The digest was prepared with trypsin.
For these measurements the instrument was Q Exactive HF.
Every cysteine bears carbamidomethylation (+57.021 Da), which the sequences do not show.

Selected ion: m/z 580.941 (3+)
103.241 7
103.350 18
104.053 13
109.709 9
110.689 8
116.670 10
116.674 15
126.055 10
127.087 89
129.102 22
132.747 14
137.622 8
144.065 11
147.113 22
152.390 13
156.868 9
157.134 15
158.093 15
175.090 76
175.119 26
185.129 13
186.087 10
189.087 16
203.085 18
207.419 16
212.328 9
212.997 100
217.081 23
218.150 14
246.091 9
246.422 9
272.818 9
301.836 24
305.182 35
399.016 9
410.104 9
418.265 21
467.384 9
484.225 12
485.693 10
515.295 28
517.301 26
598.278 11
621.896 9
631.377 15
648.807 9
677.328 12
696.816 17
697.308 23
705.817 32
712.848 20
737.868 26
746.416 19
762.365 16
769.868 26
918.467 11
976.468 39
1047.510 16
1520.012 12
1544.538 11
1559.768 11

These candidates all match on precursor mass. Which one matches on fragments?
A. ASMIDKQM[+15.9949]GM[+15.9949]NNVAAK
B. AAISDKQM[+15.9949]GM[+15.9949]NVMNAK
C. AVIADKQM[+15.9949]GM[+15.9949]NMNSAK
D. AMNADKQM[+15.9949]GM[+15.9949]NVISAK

D
Matching the b and y ions to the spectrum gives 3 for A, 2 for B, 3 for C and 9 for D.

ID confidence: 99%
Explained peaks:
ion	m/z
a2	175.090
y3	305.182
y14^2+	769.868
y14-CH4SO^2+	737.868
y1	147.113
y1-H2O	129.102
y4	418.265
y13^2+	712.848
b2	203.085
y6	631.377
y2	218.150
M immonium	104.053
y12^2+	677.328
y9-CH4SO	918.467